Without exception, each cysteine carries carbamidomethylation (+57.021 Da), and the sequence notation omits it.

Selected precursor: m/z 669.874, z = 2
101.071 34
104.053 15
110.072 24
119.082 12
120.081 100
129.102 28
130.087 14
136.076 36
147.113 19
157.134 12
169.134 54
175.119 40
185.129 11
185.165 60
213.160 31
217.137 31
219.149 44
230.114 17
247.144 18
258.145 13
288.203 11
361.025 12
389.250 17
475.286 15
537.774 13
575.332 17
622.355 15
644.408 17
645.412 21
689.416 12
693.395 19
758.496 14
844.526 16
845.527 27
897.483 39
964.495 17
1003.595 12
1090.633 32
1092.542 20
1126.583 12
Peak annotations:
y1 147.113
y4 475.286
y5 622.355
y6 693.395
y8 897.483
y10 1126.583
b2 213.160
y1-18 129.102
y1-17 130.087
y2-17 258.145
a2 185.165
immonium Q 101.071
immonium F 120.081
Proposed sequence: VLTQGFAFSLQK - 99%
Theoretical neutral mass: 1337.7343 Da
Bond coverage: 6 of 11
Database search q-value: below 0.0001
Measured neutral mass: 1337.733 Da
Order not fixed by the main ion series: V1-L2, T3-Q4, G5-F6, S9-Q11

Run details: Organism of origin: Dicentrarchus labrax. Sample details: material: liver; time: 85 days of feeding. The peptides result from digestion with trypsin. Source instrument: Q Exactive.